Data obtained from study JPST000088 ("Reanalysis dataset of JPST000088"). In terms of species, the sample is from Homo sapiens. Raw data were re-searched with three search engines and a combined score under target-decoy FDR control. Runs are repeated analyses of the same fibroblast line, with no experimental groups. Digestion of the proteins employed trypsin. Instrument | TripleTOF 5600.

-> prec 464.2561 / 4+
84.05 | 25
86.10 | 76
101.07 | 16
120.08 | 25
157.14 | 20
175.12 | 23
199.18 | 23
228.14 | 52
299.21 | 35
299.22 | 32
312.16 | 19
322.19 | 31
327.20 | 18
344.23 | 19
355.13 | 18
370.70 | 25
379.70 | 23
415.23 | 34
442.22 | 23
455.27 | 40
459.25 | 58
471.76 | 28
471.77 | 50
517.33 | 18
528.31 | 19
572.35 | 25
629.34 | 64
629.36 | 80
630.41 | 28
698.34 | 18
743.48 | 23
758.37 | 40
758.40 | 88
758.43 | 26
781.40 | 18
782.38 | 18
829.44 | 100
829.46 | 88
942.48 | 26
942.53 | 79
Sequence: IGGVQQDTILAEGLHFR
ID confidence: 0.99
Alternative assignments: n/a
Chemical formula: C82H132N24O25
Mass error: +8.5 ppm
Intensity explained: 62%
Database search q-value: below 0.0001
Species: Homo sapiens
Neutral mass: 1852.995 Da
Order not shown by the fragments: I1-G3, Q6-D7, G13-L14
Ions assigned:
ion	m/z
y1	175.12
y2	322.19
y3	459.25
y5	629.36
y6	758.40
y6²⁺	379.70
y7	829.44
y7²⁺	415.23
y8	942.53
y8²⁺	471.76
y9²⁺	528.31
b3	228.14
b4	327.20
b5	455.27
b7	698.34
y3-NH3	442.22
y6-H2O²⁺	370.70
b8-H2O	781.40
b8-NH3	782.38
Imm-E-H2O	84.05
Imm-L/I	86.10
Imm-Q	101.07
Imm-F	120.08